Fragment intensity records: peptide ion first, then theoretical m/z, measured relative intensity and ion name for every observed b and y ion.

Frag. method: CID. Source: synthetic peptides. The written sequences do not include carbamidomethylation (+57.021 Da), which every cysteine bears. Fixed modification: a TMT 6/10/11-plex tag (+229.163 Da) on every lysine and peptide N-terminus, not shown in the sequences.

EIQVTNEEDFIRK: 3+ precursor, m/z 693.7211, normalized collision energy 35
266.692 = 1% (y2²⁺)
323.234 = 2% (y3²⁺)
359.213 = 23% (b1)
376.276 = 24% (y1)
396.768 = 100% (y4²⁺)
454.282 = 25% (y5²⁺)
472.297 = 16% (b2)
518.803 = 28% (y6²⁺)
532.377 = 3% (y2)
583.324 = 4% (y7²⁺)
600.355 = 36% (b3)
640.346 = 9% (y8²⁺)
645.461 = 4% (y3)
699.424 = 17% (b4)
740.404 = 24% (y10²⁺)
792.529 = 10% (y4)
800.472 = 14% (b5)
804.433 = 29% (y11²⁺)
852.444 = 14% (b12²⁺)
860.975 = 91% (y12²⁺)
907.556 = 5% (y5)
914.514 = 9% (b6)
1036.599 = 3% (y6)
1043.557 = 18% (b7)
1165.641 = 2% (y7)
1172.600 = 12% (b8)
1279.684 = 2% (y8)
1287.627 = 27% (b9)
1380.732 = 5% (y9)
1434.695 = 2% (b10)
1479.800 = 2% (y10)
1547.779 = 1% (b11)

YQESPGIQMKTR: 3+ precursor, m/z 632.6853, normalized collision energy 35
276.167 = 4% (y2)
317.216 = 3% (y3²⁺)
382.736 = 7% (y4²⁺)
393.234 = 32% (b1)
446.765 = 13% (y5²⁺)
503.307 = 10% (y6²⁺)
521.292 = 30% (b2)
531.818 = 9% (y7²⁺)
580.345 = 79% (y8²⁺)
623.861 = 100% (y9²⁺)
650.335 = 80% (b3)
688.382 = 28% (y10²⁺)
737.367 = 78% (b4)
752.411 = 69% (y11²⁺)
764.465 = 22% (y4)
810.945 = 41% (b10²⁺)
834.419 = 91% (b5)
861.468 = 87% (b11²⁺)
891.441 = 51% (b6)
892.524 = 43% (y5)
1004.525 = 22% (b7)
1005.608 = 15% (y6)
1062.629 = 7% (y7)
1132.584 = 6% (b8)
1159.682 = 26% (y8)
1246.714 = 9% (y9)
1263.624 = 2% (b9)
1375.756 = 4% (y10)

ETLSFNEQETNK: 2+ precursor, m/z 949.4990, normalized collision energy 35
359.213 = 29% (b1)
376.276 = 22% (y1)
460.260 = 38% (b2)
489.259 = 1% (y6²⁺)
490.319 = 19% (y2)
546.280 = 2% (y7²⁺)
573.345 = 45% (b3)
591.366 = 51% (y3)
660.377 = 44% (b4)
719.872 = 2% (y10²⁺)
720.409 = 30% (y4)
770.396 = 1% (y11²⁺)
807.445 = 23% (b5)
848.468 = 52% (y5)
921.488 = 37% (b6)
977.510 = 27% (y6)
1050.531 = 58% (b7)
1091.553 = 66% (y7)
1178.589 = 31% (b8)
1238.621 = 55% (y8)
1307.632 = 58% (b9)
1325.653 = 100% (y9)
1408.679 = 16% (b10)
1438.738 = 30% (y10)
1522.722 = 27% (b11)
1539.785 = 46% (y11)

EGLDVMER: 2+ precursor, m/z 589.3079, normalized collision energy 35
175.119 = 6% (y1)
359.213 = 8% (b1)
416.234 = 3% (b2)
435.202 = 2% (y3)
529.318 = 5% (b3)
534.270 = 95% (y4)
644.345 = 100% (b4)
649.297 = 3% (y5)
743.414 = 22% (b5)
762.381 = 2% (y6)
819.403 = 14% (y7)
874.454 = 16% (b6)
1003.497 = 22% (b7)

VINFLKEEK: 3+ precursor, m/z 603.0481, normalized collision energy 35
188.642 = 3% (y1²⁺)
329.239 = 38% (b1)
376.276 = 31% (y1)
442.323 = 21% (b2)
496.313 = 34% (y4²⁺)
505.318 = 32% (y2)
552.855 = 25% (y5²⁺)
556.366 = 19% (b3)
587.392 = 33% (b6²⁺)
626.389 = 29% (y6²⁺)
634.361 = 27% (y3)
651.913 = 47% (b7²⁺)
683.411 = 63% (y7²⁺)
703.434 = 21% (b4)
716.434 = 50% (b8²⁺)
739.953 = 100% (y8²⁺)
816.518 = 53% (b5)
991.619 = 6% (y4)
1104.703 = 3% (y5)
1478.898 = 1% (y8)

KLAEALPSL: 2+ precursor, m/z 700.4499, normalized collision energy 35
219.134 = 1% (y2)
316.187 = 15% (y3)
429.271 = 2% (y4)
450.800 = 13% (b4²⁺)
486.318 = 44% (b5²⁺)
542.860 = 100% (b6²⁺)
587.428 = 2% (b1)
591.387 = 5% (b7²⁺)
634.903 = 11% (b8²⁺)
771.549 = 2% (b3)
900.592 = 3% (b4)
971.629 = 9% (b5)
1084.713 = 47% (b6)

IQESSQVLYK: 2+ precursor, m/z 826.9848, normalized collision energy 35
343.254 = 33% (b1)
376.276 = 58% (y1)
471.313 = 35% (b2)
539.339 = 100% (y2)
600.355 = 58% (b3)
652.423 = 81% (y3)
687.387 = 24% (b4)
751.492 = 37% (y4)
774.419 = 17% (b5)
879.550 = 17% (y5)
902.478 = 46% (b6)
966.582 = 31% (y6)
1001.547 = 79% (b7)
1053.614 = 72% (y7)
1114.631 = 78% (b8)
1182.657 = 32% (y8)
1277.694 = 49% (b9)
1310.715 = 76% (y9)

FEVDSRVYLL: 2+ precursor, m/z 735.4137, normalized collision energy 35
377.239 = 5% (b1)
482.258 = 7% (b6²⁺)
506.281 = 12% (b2)
507.318 = 3% (y4)
531.793 = 3% (b7²⁺)
605.350 = 6% (b3)
613.324 = 10% (b8²⁺)
669.866 = 15% (b9²⁺)
720.377 = 98% (b4)
750.451 = 100% (y6)
807.409 = 1% (b5)
865.478 = 3% (y7)
964.546 = 6% (y8)
1093.589 = 5% (y9)
1225.641 = 1% (b8)

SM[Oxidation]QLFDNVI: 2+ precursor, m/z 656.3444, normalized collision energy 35
592.296 = 67% (b3)
705.380 = 67% (b4)
852.449 = 100% (b5)
1081.519 = 67% (b7)

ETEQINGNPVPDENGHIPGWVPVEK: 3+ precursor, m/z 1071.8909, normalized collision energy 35
351.223 = 2% (y4²⁺)
376.276 = 8% (y1)
505.318 = 2% (y2)
570.834 = 2% (y8²⁺)
589.303 = 3% (b3)
627.376 = 2% (y9²⁺)
701.440 = 33% (y4)
717.362 = 4% (b4)
724.417 = 1% (y11²⁺)
781.438 = 2% (y12²⁺)
800.508 = 9% (y5)
830.446 = 7% (b5)
845.959 = 5% (y13²⁺)
944.489 = 6% (b6)
951.999 = 20% (y15²⁺)
980.964 = 41% (b16²⁺)
986.587 = 8% (y6)
1001.510 = 2% (b7)
1037.506 = 69% (b17²⁺)
1043.609 = 6% (y7)
1050.060 = 7% (y17²⁺)
1107.081 = 1% (y18²⁺)
1114.543 = 2% (b19²⁺)
1115.553 = 15% (b8)
1135.592 = 3% (y19²⁺)
1140.661 = 100% (y8)
1192.613 = 4% (y20²⁺)
1207.582 = 6% (b20²⁺)
1212.606 = 2% (b9)
1249.156 = 2% (y21²⁺)
1253.745 = 4% (y9)
1257.117 = 14% (b21²⁺)
1311.674 = 27% (b10)
1313.185 = 5% (y22²⁺)
1390.804 = 1% (y10)
1419.698 = 3% (b24²⁺)
1428.230 = 1% (y24²⁺)
1523.754 = 3% (b12)
1652.797 = 1% (b13)
1690.911 = 1% (y13)
1766.839 = 2% (b14)
1823.861 = 2% (b15)
1902.991 = 3% (y15)

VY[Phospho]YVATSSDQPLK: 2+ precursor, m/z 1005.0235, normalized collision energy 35
329.239 = 7% (b1)
376.276 = 45% (y1)
458.769 = 3% (y6²⁺)
489.360 = 12% (y2)
502.285 = 1% (y7²⁺)
552.809 = 1% (y8²⁺)
572.268 = 11% (b2)
586.413 = 54% (y3)
588.327 = 8% (y9²⁺)
637.861 = 2% (y10²⁺)
714.471 = 61% (y4)
719.393 = 4% (y11²⁺)
735.332 = 23% (b3)
829.498 = 11% (y5)
834.400 = 38% (b4)
905.437 = 37% (b5)
916.530 = 19% (y6)
1093.517 = 2% (b7)
1104.610 = 24% (y8)
1175.647 = 36% (y9)
1180.549 = 3% (b8)
1274.715 = 14% (y10)
1295.576 = 100% (b9)
1423.634 = 36% (b10)
1437.779 = 4% (y11)
1520.687 = 4% (b11)
1633.771 = 19% (b12)
1680.808 = 9% (y12)

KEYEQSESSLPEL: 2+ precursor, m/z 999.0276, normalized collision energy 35
358.197 = 13% (y3)
471.281 = 1% (y4)
587.428 = 3% (b1)
612.337 = 4% (b6²⁺)
676.859 = 24% (b7²⁺)
716.471 = 4% (b2)
720.375 = 18% (b8²⁺)
763.891 = 55% (b9²⁺)
820.433 = 100% (b10²⁺)
868.959 = 6% (b11²⁺)
879.534 = 3% (b3)
933.480 = 41% (b12²⁺)
1008.577 = 6% (b4)
1136.635 = 6% (b5)
1223.667 = 3% (b6)
1352.710 = 7% (b7)
1439.742 = 4% (b8)
1526.774 = 7% (b9)
1639.858 = 34% (b10)

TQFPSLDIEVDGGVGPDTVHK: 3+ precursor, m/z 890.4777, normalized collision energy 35
257.171 = 5% (y2²⁺)
331.218 = 5% (b1)
357.229 = 8% (y4²⁺)
376.276 = 82% (y1)
459.276 = 24% (b2)
463.269 = 29% (y6²⁺)
491.780 = 89% (y7²⁺)
513.335 = 66% (y2)
541.314 = 21% (y8²⁺)
569.825 = 18% (y9²⁺)
598.335 = 39% (y10²⁺)
606.345 = 53% (b3)
612.403 = 21% (y3)
655.849 = 13% (y11²⁺)
703.398 = 13% (b4)
705.383 = 21% (y12²⁺)
713.451 = 26% (y4)
769.904 = 21% (y13²⁺)
790.430 = 24% (b5)
826.446 = 45% (y14²⁺)
828.478 = 21% (y5)
883.960 = 3% (y15²⁺)
903.514 = 18% (b6)
925.530 = 55% (y6)
940.502 = 5% (y16²⁺)
982.552 = 100% (y7)
984.018 = 18% (y17²⁺)
1018.541 = 61% (b7)
1032.544 = 29% (y18²⁺)
1081.620 = 26% (y8)
1106.078 = 8% (y19²⁺)
1131.625 = 18% (b8)
1138.642 = 26% (y9)
1147.579 = 47% (b20²⁺)
1195.663 = 13% (y10)
1260.667 = 29% (b9)
1310.690 = 24% (y11)
1359.736 = 16% (b10)
1409.759 = 8% (y12)
1474.763 = 34% (b11)
1531.784 = 5% (b12)
1588.806 = 13% (b13)
1687.874 = 18% (b14)
1744.896 = 5% (b15)